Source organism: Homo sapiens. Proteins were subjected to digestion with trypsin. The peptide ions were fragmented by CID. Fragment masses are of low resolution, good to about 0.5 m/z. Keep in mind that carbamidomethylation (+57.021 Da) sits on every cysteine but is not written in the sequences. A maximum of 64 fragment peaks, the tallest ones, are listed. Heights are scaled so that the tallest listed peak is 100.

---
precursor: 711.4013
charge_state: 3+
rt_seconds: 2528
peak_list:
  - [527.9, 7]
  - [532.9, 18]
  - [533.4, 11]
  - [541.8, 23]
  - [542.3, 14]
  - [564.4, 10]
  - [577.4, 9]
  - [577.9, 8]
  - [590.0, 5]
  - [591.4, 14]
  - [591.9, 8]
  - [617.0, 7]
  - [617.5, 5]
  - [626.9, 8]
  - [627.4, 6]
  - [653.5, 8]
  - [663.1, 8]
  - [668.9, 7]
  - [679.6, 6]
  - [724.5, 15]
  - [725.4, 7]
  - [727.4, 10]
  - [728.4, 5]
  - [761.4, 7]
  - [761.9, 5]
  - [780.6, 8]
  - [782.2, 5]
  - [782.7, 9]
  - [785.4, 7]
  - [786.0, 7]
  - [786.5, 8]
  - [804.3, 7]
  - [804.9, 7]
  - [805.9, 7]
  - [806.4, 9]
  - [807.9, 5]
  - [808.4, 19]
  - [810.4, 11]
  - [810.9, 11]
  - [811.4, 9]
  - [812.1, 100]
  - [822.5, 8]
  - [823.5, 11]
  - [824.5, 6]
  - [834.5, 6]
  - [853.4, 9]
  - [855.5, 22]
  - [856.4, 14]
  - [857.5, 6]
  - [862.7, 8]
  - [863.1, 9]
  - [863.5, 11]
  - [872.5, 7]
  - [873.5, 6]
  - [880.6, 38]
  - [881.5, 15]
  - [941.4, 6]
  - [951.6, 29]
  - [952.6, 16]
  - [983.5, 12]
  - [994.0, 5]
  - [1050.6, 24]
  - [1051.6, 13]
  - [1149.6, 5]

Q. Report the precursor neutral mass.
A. It is 2131.182 Da, since (m/z − 1.00728) × 3 gives that value.

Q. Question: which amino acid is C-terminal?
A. Lysine, written K.

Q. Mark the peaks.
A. 653.5 = y6, 724.5 = y7, 823.5 = y8, 880.6 = y9, 951.6 = y10, 1050.6 = y11, 1149.6 = y12, 564.4 = b6, 727.4 = b7, 855.5 = b8, 983.5 = b9, 541.8 = b10++, 591.4 = b11++, 626.9 = b12++, 663.1 = b20+++, 806.4 = y8-NH3, 863.5 = y9-NH3, 532.9 = b10-H2O++, 725.4 = y7 M+1, 728.4 = b7 M+1, 824.5 = y8 M+1, 856.4 = b8 M+1, 881.5 = y9 M+1, 952.6 = y10 M+1, 1051.6 = y11 M+1

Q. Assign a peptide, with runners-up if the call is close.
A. PPVQAAYQKVVAGVANALAHK
Conf.: confident